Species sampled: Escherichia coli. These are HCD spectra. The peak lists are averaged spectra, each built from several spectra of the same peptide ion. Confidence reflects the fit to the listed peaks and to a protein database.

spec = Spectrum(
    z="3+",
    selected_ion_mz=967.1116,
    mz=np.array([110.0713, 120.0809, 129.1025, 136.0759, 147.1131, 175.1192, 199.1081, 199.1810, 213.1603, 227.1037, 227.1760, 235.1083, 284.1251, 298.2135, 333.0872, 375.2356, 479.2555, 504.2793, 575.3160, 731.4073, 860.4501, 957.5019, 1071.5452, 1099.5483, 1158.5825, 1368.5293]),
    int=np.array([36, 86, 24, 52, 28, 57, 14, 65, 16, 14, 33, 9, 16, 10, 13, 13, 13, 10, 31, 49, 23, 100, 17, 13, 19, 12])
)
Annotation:
mz,ion
175.1192,y1 +R
375.2356,y3 +TV
504.2793,y4 +E
575.3160,y5 +A
731.4073,y7 +GV
860.4501,y8 +E
957.5019,y9 +P
479.2555,y9++
1071.5452,y10 +N
1158.5825,y11 +S
227.1760,b2 +LI
298.2135,b3 +A
1099.5483,b10
199.1810,a2
199.1081,int PE-CO
227.1037,int PE
235.1083,int FS
284.1251,int PEG
333.0872,int C(+57.02)GD
110.0713,H immonium
120.0809,F immonium
136.0759,Y immonium
Top hit: LIAFDVHSTDYC(+57.02)GDFSNPEGVAETVR
Estimated probability: 90%
Modified residues: carbamidomethylation on C12; Bonds covered: 12 of 25; From protein: dTDP-4-dehydrorhamnose reductase (rfbD, P37760); Protein's organism: Escherichia coli